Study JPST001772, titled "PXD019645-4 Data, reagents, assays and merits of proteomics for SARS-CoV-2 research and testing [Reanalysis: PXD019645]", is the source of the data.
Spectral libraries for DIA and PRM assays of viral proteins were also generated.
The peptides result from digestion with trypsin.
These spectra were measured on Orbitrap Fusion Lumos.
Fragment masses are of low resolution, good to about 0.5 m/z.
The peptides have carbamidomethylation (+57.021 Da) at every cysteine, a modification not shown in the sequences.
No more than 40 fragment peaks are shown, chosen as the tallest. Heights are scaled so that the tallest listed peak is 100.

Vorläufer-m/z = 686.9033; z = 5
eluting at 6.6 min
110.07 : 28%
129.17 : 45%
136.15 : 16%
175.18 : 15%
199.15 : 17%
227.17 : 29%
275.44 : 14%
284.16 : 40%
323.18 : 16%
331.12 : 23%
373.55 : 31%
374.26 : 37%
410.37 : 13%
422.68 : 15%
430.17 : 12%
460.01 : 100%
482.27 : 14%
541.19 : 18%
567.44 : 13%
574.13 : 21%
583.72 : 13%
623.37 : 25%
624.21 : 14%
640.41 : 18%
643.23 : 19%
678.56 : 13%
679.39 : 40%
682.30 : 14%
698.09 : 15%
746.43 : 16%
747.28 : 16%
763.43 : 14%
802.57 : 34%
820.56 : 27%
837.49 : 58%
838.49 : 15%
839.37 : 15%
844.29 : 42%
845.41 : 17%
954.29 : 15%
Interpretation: RSESYSEDKCDMDSTNMDSNLKPEEVVHK
Reliability: very high
Calculated mass: 3429.4759 Da
Precursor error: +1.2 ppm
Explained intensity: 54%
Observed mass: 3429.480 Da
Stretches of unproven order: R1-S4, S6-D8, K9-D11, M12-D13, S14-N16, S19-K22, P23-E25, H28-K29
Peak labels: {"imm H": 110.07, "a_1": 129.17, "imm Y": 136.15, "b_2-NH3": 227.17, "y_2": 284.16, "b_4": 460.01, "y_4": 482.27, "b_5": 623.37, "y_11^2": 640.41, "b_11^2": 679.39, "a_6": 682.30, "y_12^2": 698.09, "y_13^2": 763.43, "b_13^2": 802.57, "y_7": 837.49, "y_7+i": 838.49, "b_8": 954.29}